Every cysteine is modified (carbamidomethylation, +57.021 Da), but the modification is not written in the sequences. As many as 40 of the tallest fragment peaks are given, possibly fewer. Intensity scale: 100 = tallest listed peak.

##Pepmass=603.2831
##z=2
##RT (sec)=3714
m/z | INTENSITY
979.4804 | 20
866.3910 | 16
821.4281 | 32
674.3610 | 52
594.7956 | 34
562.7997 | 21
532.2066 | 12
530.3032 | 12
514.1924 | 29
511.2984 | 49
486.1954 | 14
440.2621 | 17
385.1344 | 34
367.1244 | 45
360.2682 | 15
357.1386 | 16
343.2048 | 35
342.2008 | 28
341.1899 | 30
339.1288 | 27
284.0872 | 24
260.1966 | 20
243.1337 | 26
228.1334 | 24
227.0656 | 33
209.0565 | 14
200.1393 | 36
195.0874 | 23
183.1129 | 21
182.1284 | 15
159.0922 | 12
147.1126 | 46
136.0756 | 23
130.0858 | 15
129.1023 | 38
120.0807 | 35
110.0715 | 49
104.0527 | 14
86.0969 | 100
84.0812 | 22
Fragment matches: 147.11 y_1 +K, 341.19 y_3 +GH, 440.26 y_4 +V, 511.30 y_5 +A, 674.36 y_6 +Y, 821.43 y_7 +F, 227.07 b_2 +EN(-17.03), 284.09 b_3 +G, 385.13 b_4 +T, 532.21 b_5 +F, 129.10 y_1-H2O, 130.09 y_1-NH3, 209.06 b_2-H2O, 367.12 b_4-H2O, 514.19 b_5-H2O, 357.14 a_4, 195.09 internal GH, 228.13 internal AVG, 84.08 imm. K-NH3, 110.07 imm. H, 120.08 imm. F, 136.08 imm. Y
Top candidate: EN(-17.03)GTFYAVGHK
Match confidence: fair

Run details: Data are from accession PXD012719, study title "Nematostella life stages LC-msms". The sample was taken from Nematostella vectensis. Enzymatic digestion was performed using trypsin. Setup: Q Exactive, HCD.